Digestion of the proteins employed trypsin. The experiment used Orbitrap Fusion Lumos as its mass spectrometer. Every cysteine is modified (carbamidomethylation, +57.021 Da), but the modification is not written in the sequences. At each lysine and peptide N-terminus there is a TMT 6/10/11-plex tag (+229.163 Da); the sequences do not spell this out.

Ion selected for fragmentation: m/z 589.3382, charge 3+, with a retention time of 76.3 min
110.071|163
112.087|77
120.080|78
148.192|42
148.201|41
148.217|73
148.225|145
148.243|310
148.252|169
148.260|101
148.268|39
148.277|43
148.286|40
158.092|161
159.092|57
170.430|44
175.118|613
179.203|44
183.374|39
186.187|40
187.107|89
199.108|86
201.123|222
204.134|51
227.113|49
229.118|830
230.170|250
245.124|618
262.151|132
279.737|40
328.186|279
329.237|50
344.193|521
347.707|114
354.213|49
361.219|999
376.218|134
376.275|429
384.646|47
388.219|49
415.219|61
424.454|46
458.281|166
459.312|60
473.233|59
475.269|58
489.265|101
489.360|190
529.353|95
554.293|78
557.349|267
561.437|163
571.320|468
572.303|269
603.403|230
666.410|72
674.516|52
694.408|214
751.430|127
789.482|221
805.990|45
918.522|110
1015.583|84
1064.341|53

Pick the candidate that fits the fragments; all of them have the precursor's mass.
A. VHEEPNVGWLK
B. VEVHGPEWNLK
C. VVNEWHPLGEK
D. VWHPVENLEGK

Answer B: VEVHGPEWNLK.

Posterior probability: 0.99
Peak annotations:
m/z 110.071: immonium H
m/z 159.092: immonium W
m/z 230.170: tag ion
m/z 329.237: b1
m/z 347.707: b4++
m/z 376.218: b5++
m/z 376.275: y1
m/z 458.281: b2
m/z 489.265: b7++
m/z 489.360: y2
m/z 529.353: a3
m/z 557.349: b3
m/z 603.403: y3
m/z 666.410: a4
m/z 694.408: b4
m/z 751.430: b5
m/z 789.482: y4
m/z 918.522: y5
m/z 1015.583: y6